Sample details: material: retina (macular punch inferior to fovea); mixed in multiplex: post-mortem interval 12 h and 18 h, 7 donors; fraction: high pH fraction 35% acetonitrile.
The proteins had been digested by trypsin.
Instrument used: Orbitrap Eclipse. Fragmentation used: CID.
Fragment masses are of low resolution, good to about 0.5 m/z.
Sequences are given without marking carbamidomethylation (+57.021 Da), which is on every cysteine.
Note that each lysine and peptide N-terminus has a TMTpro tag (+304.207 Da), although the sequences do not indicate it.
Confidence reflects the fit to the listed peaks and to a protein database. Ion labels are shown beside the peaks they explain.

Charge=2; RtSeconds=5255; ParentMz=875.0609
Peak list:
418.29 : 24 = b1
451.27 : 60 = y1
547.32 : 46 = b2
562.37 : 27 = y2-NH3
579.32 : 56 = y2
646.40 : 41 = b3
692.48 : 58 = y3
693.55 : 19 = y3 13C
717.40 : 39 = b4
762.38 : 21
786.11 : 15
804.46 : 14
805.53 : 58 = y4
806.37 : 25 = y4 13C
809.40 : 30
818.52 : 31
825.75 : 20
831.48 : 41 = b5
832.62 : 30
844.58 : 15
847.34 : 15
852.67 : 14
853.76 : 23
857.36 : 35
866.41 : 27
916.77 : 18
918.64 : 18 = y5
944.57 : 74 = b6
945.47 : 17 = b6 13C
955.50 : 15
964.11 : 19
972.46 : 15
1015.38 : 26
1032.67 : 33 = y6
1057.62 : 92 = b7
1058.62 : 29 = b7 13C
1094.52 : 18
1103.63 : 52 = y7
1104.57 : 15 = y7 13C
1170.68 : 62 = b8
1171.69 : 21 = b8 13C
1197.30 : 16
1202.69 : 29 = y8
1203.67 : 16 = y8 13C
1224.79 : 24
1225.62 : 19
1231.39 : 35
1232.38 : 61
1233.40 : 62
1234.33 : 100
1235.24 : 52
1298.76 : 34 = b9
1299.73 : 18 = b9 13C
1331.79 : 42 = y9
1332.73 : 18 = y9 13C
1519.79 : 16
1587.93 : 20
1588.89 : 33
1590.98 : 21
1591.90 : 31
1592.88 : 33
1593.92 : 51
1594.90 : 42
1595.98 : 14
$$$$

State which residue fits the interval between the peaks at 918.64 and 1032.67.
The interval measures 114.03 and matches asparagine (N), residue mass 114.04.

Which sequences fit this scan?
LEVANLLLQK
Posterior probability: 99%

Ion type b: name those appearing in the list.
b1, b2, b3, b4, b5, b6, b7, b8 and b9.

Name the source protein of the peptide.
Ankyrin-3 (ANK3, Q12955), residues 578 to 587.

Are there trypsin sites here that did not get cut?
It has none.

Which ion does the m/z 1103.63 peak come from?
The peak at m/z 1103.63 belongs to y7, i.e. the last 7 residues (ANLLLQK), charge 1+.